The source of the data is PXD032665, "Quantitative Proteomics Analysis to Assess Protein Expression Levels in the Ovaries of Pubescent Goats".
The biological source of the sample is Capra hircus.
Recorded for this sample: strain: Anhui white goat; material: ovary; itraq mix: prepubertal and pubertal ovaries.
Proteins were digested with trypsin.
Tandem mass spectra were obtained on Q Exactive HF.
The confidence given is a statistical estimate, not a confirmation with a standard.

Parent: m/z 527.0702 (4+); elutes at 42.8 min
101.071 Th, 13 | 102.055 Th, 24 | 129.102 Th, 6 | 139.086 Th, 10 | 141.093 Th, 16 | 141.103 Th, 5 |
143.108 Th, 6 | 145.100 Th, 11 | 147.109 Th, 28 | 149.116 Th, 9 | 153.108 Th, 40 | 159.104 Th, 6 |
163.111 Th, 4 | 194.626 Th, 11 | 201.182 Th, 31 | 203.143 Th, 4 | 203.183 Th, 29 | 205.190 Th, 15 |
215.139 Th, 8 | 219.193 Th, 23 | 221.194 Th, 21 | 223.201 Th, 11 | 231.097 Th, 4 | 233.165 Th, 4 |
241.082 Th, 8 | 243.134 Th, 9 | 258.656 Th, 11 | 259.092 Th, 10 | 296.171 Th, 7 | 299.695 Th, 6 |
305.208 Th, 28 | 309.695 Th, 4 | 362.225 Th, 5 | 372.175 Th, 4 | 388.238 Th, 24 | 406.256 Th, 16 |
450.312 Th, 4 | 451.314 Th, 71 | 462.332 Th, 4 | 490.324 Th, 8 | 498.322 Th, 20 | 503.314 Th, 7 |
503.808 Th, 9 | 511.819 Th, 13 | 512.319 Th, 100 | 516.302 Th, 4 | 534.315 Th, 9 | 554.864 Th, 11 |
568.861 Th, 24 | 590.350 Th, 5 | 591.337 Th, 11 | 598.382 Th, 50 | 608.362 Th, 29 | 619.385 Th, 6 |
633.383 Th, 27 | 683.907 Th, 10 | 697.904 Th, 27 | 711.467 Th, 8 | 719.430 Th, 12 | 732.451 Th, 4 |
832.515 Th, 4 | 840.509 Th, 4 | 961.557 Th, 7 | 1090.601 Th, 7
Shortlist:
- (+304.21)-TQGK(+304.21)IEELFK(+304.21) - very strong
PTMs: an iTRAQ 8-plex tag on the N-terminus, an iTRAQ 8-plex tag on K4 and an iTRAQ 8-plex tag on K10; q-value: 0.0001; Neutral mass: 2104.252 Da; Order taken from the database: none
Matched peaks: 451.314 -> y1, 598.382 -> y2, 299.695 -> y2++, 711.467 -> y3, 840.509 -> y4, 406.256 -> b1, 534.315 -> b2, 591.337 -> b3, 512.319 -> b4++, 568.861 -> b5++, 633.383 -> b6++, 697.904 -> b7++, 516.302 -> b2-H2O, 503.314 -> b4-H2O++, 503.808 -> b4-NH3++, 372.175 -> IEE internal, 732.451 -> GK(+304.21)IE internal, 101.071 -> imm(Q), 102.055 -> imm(E), 305.208 -> intact tag